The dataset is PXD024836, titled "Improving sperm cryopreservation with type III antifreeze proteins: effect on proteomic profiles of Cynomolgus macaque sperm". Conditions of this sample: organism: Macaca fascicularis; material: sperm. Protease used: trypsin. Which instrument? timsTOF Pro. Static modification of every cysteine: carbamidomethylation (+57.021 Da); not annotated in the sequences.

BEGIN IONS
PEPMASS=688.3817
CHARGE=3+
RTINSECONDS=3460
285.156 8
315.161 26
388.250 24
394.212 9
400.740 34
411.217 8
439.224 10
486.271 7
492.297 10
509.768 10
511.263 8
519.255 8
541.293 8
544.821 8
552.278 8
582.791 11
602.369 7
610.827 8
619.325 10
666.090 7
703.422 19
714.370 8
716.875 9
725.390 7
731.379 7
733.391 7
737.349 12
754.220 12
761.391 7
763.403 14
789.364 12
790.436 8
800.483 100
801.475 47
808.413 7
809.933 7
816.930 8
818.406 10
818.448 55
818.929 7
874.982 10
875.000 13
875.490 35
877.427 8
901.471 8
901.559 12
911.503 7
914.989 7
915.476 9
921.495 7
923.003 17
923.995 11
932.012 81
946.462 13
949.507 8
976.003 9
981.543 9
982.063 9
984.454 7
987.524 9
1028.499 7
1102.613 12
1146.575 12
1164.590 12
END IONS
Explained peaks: 800.48 y8 | 932.01 y18++ | 818.45 y16++ | 400.74 y8++ | 315.16 b3 | 388.25 y4 | 703.42 y7 | 923.00 y18-H2O++ | 875.00 y17++ | 1146.58 b11-H2O | 1164.59 b11 | 582.79 b11++ | 981.54 y19++ | 541.29 internal PTTLGA | 411.22 b4-NH3 | 733.39 y14++ | 602.37 y6 | 731.38 b14++ | 809.93 y16-NH3++
Sequences that fit:
1. TVNLGLNHLDSVPTTLGALK	99%
Mods: none; Chemical formula: C91H155N25O29; Theoretical neutral mass: 2062.1423 Da; Precursor error: -9.2 ppm; Bond coverage: 10 of 19; Observed mass: 2062.123 Da